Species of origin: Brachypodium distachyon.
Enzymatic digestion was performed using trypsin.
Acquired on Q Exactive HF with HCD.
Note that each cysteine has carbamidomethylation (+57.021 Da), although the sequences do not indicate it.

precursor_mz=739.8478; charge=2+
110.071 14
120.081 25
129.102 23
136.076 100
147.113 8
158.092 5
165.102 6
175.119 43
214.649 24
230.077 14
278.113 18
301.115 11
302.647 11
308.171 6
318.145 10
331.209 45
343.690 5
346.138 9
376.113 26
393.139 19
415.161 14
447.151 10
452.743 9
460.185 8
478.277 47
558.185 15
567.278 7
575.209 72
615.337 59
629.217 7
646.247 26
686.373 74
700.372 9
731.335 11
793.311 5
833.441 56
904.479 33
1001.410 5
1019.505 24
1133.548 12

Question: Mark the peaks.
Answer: 175.119: y1 +R | 331.209: y3 +GV | 478.277: y4 +F | 615.337: y5 +H | 686.373: y6 +A | 343.690: y6++ | 833.441: y7 +F | 904.479: y8 +A | 452.743: y8++ | 1019.505: y9 +D | 1133.548: y10 +N | 567.278: y10++ | 346.138: b3 +[-17.0265]-QAY | 460.185: b4 +N | 575.209: b5 +D | 646.247: b6 +A | 793.311: b7 +F | 1001.410: b9 +AH | 158.092: y1-NH3 | 558.185: b5-NH3 | 629.217: b6-NH3 | 318.145: a3 | 731.335: precursor-NH3++ | 230.077: int ND | 278.113: int YN | 301.115: int NDA | 393.139: int YND | 110.071: Imm-H | 120.081: Imm-F | 136.076: Imm-Y

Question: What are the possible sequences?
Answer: [-17.0265]-QAYNDAFAHFGVR
Estimated confidence: 99%

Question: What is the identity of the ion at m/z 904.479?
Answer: m/z 904.479 is identified as y8, representing the last 8 residues (AFAHFGVR), charge 1+.

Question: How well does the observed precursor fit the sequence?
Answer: The expected m/z is 739.8442, making the error +4.9 ppm.

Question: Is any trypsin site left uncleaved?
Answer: There are none.